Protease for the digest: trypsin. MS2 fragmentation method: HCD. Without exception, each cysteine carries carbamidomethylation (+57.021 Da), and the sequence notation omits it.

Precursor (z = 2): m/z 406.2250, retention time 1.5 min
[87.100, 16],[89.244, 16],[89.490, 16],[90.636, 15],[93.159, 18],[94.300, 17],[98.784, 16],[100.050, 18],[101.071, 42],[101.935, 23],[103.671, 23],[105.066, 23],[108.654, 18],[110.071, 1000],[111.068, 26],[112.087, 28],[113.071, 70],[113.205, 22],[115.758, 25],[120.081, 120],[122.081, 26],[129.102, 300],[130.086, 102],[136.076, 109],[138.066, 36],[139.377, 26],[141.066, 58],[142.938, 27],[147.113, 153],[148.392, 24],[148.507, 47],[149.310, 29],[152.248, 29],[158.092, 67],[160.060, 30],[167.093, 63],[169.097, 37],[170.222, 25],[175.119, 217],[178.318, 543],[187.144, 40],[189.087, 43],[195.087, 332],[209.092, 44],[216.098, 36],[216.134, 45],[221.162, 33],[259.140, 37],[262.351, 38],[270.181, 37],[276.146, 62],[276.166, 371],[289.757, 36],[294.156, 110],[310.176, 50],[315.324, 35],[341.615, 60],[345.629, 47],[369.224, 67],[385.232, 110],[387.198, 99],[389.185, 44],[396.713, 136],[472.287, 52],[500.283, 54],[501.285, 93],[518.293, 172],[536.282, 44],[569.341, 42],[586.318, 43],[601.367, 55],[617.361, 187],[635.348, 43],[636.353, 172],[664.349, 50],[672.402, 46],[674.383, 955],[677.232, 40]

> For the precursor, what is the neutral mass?
It comes to 810.435 Da, via (m/z − 1.00728) × 2.

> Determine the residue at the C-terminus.
That is arginine (R).

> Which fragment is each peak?
175.12 y1, 276.17 y2, 518.29 y4, 617.36 y5, 674.38 y6, 195.09 b2, 294.16 b3, 536.28 b5, 158.09 y1-NH3, 259.14 y2-NH3, 387.20 y3-H2O, 500.28 y4-H2O, 276.15 b3-H2O, 167.09 a2, 270.18 int. GVI, 110.07 immonium H, 112.09 immonium R-NH3

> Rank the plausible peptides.
HGVIETR (very strong)